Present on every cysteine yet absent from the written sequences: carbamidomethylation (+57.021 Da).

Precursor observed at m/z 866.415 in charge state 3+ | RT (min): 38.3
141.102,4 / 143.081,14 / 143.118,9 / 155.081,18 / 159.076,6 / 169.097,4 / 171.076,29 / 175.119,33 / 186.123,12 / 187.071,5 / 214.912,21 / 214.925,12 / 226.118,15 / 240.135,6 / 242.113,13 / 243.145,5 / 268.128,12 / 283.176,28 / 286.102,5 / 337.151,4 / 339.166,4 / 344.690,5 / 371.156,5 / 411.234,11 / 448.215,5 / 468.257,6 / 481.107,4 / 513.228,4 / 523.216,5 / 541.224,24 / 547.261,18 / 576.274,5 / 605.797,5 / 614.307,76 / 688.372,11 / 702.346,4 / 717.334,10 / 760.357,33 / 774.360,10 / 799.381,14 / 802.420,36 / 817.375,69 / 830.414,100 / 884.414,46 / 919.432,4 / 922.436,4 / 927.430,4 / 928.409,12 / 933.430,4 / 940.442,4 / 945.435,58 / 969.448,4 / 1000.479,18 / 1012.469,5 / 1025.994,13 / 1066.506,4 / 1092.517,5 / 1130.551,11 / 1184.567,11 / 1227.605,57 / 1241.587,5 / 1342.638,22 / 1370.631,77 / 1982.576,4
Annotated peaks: 143.08 is P[Oxidation]G-28 internal | 155.08 is GP internal | 159.08 is a2 | 171.08 is P[Oxidation]G internal | 175.12 is y1 | 186.12 is GK internal | 187.07 is b2 | 242.11 is GPS internal | 268.13 is P[Oxidation]GP internal | 283.18 is PGK internal | 371.16 is PSGE internal | 411.23 is PGKQ internal | 448.22 is y4 | 468.26 is PGKQG internal | 541.22 is P[Oxidation]GPSGE internal | 547.26 is b5 | 576.27 is y6 | 605.80 is y13-17^2+ | 614.31 is y13^2+ | 717.33 is b7 | 760.36 is y8 | 799.38 is y17^2+ | 802.42 is a8 | 817.38 is y9 | 830.41 is b8 | 884.41 is y19^2+ | 927.43 is y10-18 | 928.41 is y10-17 | 945.44 is y10 | 1000.48 is b10 | 1025.99 is y22^2+ | 1066.51 is b23-18^2+ | 1130.55 is y12 | 1184.57 is b12 | 1227.61 is y13 | 1241.59 is b13 | 1342.64 is a14 | 1370.63 is b14
ID: GERGFP[Oxidation]GLP[Oxidation]GPSGEPGKQGPSGASGER (75%)

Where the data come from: organism=Homo sapiens. Experimental condition: material: dental calculus; extract: demineralized, SP3 protein extraction. Digested with trypsin. Instrument for these spectra: Q Exactive.